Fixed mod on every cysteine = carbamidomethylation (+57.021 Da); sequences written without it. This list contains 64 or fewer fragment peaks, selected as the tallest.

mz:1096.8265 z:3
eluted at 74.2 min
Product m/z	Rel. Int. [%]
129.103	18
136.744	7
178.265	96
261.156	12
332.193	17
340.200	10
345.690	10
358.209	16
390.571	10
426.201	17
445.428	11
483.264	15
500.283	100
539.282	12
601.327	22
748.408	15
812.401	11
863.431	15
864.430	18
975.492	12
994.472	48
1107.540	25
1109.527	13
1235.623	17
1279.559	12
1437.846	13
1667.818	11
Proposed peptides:
- GTKAPLEDYTDDDLSTDSEQIMDFTPAANK [fairly confident, 90%]
Modifications: none | Share of listed intensity explained: 60% | Bond coverage: 12 of 29 | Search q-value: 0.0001 | Protein: Kidney androgen-regulated protein (Kap, P61110) | Position in protein: 51-80 | Precursor neutral mass: 3287.458 Da | Stretches of unproven order: G1-A4, P5-D8, T10-E19, P26-A27, N29-K30
What each peak is: 500.28 -> y5; 994.47 -> y9; 1107.54 -> y10; 601.33 -> y6; 129.10 -> y1-H2O; 1235.62 -> y11; 332.19 -> y3; 358.21 -> b4; 863.43 -> y8; 748.41 -> y7; 483.26 -> y5-NH3; 261.16 -> y2; 975.49 -> b9; 812.40 -> b8; 340.20 -> b4-H2O

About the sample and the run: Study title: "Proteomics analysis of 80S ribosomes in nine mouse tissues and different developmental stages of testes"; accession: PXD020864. The sample was taken from Mus musculus. 80S monosomes isolated; proteins extracted in urea buffer, trypsin digested, desalted on tC18 Sep-Pak; nanoLC (Easy-nLC 1200, PepMap C18 trap and 25 cm analytical column) coupled to Orbitrap Fusion Lumos. Sample conditions: material: kidney; time: adult; extract: 80S ribosome (monosome) proteins. The proteins underwent trypsin digestion. MS instrument: Orbitrap Fusion Lumos | fragmentation: HCD.